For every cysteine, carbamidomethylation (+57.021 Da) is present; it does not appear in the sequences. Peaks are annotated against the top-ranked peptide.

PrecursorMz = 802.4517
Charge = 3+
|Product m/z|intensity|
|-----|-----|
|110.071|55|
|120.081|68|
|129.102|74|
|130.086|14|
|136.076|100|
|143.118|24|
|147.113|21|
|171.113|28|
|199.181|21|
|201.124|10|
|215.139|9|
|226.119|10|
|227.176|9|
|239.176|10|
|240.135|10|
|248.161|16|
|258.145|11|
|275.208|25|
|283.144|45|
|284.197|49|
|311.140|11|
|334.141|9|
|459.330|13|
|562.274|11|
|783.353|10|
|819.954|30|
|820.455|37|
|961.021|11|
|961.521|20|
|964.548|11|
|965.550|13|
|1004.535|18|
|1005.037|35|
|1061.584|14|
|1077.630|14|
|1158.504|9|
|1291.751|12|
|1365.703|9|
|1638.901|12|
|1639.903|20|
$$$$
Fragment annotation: -
Candidate peptides: none found

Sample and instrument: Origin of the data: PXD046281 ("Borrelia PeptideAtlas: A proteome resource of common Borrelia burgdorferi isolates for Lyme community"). Origin (species): Borreliella burgdorferi. The sample: run type: fraction series; strain: B31-5A4; extract: total proteome, high pH reversed-phase fractionation; fraction: fraction 7.